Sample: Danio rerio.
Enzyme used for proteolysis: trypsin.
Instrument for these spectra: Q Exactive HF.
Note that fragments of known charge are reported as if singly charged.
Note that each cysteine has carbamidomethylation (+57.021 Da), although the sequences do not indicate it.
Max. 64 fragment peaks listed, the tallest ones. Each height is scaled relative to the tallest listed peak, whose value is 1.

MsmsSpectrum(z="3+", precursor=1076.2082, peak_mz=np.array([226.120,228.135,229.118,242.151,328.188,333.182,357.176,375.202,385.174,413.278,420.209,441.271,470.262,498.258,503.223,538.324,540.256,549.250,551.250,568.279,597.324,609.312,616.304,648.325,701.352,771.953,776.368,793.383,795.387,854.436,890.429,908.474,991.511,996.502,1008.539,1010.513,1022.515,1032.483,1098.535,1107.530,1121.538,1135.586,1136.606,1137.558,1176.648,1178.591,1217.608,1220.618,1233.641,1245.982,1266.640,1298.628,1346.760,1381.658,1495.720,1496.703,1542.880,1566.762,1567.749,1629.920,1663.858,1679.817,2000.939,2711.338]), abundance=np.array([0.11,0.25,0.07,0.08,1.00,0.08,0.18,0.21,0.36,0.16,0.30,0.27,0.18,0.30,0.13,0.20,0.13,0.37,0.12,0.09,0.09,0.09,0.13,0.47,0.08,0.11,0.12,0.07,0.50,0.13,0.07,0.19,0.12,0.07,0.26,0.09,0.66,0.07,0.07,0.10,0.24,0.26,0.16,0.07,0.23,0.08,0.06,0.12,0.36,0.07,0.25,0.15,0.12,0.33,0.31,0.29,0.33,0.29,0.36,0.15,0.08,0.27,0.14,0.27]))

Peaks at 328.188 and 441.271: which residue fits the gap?
With a residue mass of 113.084, leucine or isoleucine (L/I) matches the gap of 113.083.

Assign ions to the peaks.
{"333.182": "y3", "420.209": "y4", "549.250": "y5", "648.325": "y6", "795.387": "y7", "908.474": "y8", "1022.515": "y9", "1135.586": "y10", "1266.640": "y11", "1381.658": "y12", "1495.720": "y13", "1566.762": "y14", "1679.817": "y15", "328.188": "b3", "441.271": "b4", "538.324": "b5", "1008.539": "b9", "1233.641": "b11", "991.511": "b9-NH3", "413.278": "a4", "226.120": "PQ internal", "228.135": "LN internal", "229.118": "LD internal", "242.151": "QL internal", "357.176": "IEN internal", "375.202": "NLF internal", "540.256": "PQWQ internal"}

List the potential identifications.
- VLDLPIENNPQWQLANDMLNLFVESEGK, 0.99

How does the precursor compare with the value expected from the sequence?
The computed m/z is 1076.2078; the error is therefore +0.4 ppm.

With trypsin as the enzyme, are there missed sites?
The peptide contains none.

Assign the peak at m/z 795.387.
Identity of m/z 795.387: y7 - the last 7 residues (FVESEGK), charge 1+.

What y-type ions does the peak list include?
y3, y4, y5, y6, y7, y8, y9, y10, y11, y12, y13, y14 and y15.